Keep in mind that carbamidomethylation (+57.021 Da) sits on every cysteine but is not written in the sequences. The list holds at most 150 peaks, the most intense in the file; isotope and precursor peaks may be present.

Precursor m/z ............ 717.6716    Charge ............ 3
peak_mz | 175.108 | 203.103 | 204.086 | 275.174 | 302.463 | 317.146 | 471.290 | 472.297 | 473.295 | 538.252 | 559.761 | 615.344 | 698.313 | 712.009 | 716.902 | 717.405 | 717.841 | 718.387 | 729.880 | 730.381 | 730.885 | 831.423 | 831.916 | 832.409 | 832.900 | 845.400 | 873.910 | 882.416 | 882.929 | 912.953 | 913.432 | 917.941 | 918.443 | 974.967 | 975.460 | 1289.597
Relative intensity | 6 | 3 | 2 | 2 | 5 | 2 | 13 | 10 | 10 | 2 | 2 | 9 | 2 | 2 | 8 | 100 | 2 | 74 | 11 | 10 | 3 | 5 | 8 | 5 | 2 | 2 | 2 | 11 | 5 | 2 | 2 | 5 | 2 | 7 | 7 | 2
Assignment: TTNATSSAKDDLTDDPEKNK
Confidence: highly likely, 90%
Elemental formula: C86H143N25O39
Calculated mass: 2149.9975 Da
Precursor mass error: -2.1 ppm
Cleavages seen: 6 of 19
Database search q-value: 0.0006
Protein: Eukaryotic translation initiation factor 2A (A0A7M6UUZ8)
Protein positions: 517-536
Taxon: Nasonia vitripennis
Measured neutral mass: 2149.993 Da
Identified fragments: 882.416 y16^2+, 615.344 y5, 974.967 y18^2+, 975.460 y18^2+ isotope, 175.108 a2, 917.941 y17^2+, 203.103 b2, 918.443 y17^2+ isotope, 712.009 prec-NH3^3+, 317.146 b3, 845.400 y7, 873.910 y16-NH3^2+, 1289.597 y11

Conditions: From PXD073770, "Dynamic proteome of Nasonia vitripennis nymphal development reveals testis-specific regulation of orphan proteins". Derived from Nasonia vitripennis. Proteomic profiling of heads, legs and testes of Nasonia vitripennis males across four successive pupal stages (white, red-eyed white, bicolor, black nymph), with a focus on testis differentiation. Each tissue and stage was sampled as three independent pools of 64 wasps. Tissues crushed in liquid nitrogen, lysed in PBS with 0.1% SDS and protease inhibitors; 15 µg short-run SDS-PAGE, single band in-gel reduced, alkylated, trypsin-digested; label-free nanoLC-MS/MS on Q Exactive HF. Enzyme: trypsin. Acquisition was done on Q Exactive HF.